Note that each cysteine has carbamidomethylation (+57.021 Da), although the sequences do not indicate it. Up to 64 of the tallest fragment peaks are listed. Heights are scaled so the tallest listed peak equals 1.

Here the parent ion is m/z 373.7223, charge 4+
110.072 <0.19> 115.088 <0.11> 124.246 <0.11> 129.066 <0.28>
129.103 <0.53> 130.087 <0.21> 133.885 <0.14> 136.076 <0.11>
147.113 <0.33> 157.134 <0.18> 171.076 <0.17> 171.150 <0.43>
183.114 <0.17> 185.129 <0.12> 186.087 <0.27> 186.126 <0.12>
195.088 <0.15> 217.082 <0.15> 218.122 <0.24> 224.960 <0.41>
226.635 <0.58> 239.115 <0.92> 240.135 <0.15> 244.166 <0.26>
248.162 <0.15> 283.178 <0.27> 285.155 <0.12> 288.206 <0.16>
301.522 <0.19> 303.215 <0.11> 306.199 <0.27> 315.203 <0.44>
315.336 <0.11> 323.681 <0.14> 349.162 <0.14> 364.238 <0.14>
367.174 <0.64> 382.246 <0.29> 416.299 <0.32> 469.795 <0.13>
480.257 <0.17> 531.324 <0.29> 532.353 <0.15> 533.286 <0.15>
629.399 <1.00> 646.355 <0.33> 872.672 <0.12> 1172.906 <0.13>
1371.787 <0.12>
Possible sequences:
  THQIGQVVPGKVTK - near certain
PTMs: none; Molecular formula: C66H114N20O19; Monoisotopic mass: 1490.8569 Da; Error: +2.1 ppm; Intensity explained: 47%; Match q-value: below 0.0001; Protein match: 30S ribosomal protein S1 (rpsA, A0ABY6I3I2); Protein positions: 293-306; Observed mass: 1490.860 Da; Order not shown by the fragments: T1-H2, G5-V8, G10-V12
Assigned peaks:
y1: 147.113
y2: 248.162
y5: 532.353
y6: 629.399
y6^2: 315.203
b2: 239.115
b3: 367.174
b4: 480.257
y1-18: 129.103
y1-17: 130.087
y6-18^2: 306.199
b3-18: 349.162
PGK internal: 283.178
GQV internal: 285.155
VPGK internal: 382.246
immonium H: 110.072

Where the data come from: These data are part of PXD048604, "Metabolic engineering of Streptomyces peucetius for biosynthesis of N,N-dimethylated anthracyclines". Source organism: Streptomyces peucetius subsp. caesius. Digestion of the proteins employed trypsin. The measurements used Q Exactive HF as the mass spectrometer and HCD for fragmentation.